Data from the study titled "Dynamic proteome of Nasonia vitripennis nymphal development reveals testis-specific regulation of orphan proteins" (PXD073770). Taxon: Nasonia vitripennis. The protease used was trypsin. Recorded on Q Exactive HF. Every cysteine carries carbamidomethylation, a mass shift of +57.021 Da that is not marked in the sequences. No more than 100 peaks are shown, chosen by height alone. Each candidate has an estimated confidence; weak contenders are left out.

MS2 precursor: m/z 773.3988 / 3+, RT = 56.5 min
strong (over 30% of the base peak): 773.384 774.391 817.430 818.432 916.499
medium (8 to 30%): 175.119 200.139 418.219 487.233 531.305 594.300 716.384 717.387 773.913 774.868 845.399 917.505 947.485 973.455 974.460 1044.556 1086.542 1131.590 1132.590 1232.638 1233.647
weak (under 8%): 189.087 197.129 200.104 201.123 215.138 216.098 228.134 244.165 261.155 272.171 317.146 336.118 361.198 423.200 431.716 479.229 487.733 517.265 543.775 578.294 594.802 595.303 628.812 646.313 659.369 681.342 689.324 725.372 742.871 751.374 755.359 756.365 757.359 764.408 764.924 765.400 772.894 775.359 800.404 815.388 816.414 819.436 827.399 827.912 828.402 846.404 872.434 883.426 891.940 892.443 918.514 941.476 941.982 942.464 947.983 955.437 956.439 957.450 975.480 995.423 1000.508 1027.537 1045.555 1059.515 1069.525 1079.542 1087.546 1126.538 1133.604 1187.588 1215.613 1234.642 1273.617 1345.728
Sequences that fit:
  SATKEEQAQITSQVTGQIGWR: very high, 99%
PTMs: none
Calculated monoisotopic mass: 2317.1662 Da
Intensity explained: 59%
Cleavages seen: 14 of 20
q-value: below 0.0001
Taxon: Nasonia vitripennis
Identified fragments: 175.119 (y1), 189.087 (int. TS), 197.129 (int. IT-H2O), 200.104 (int. QA), 200.139 (int. QV-CO), 201.123 (int. VT), 215.138 (int. IT), 216.098 (int. SQ), 228.134 (int. QV), 317.146 (int. TSQ), 361.198 (y2), 418.219 (y3), 423.200 (b8^2), 487.233 (b9^2), 487.733 (b9^2 M+1), 517.265 (b5), 531.305 (y4), 543.775 (b10^2), 594.300 (b11^2), 594.802 (b11^2 M+1), 595.303 (b11^2 M+2), 628.812 (b12-H2O^2), 659.369 (y5), 716.384 (y6), 717.387 (y6 M+1), 742.871 (b14-NH3^2), 751.374 (b14^2), 800.404 (y7-NH3), 817.430 (y7), 818.432 (y7 M+1), 819.436 (y7 M+2), 845.399 (b8), 846.404 (b8 M+1), 916.499 (y8), 917.505 (y8 M+1), 918.514 (y8 M+2), 942.464 (b18-NH3^2), 955.437 (b9-H2O), 956.439 (b9-NH3), 957.450 (b9-NH3 M+1), 973.455 (b9), 974.460 (b9 M+1), 1027.537 (y9-NH3), 1044.556 (y9), 1045.555 (y9 M+1), 1069.525 (b10-NH3), 1086.542 (b10), 1087.546 (b10 M+1), 1131.590 (y10), 1132.590 (y10 M+1), 1187.588 (b11), 1215.613 (y11-NH3), 1232.638 (y11), 1233.647 (y11 M+1), 1234.642 (y11 M+2), 1345.728 (y12)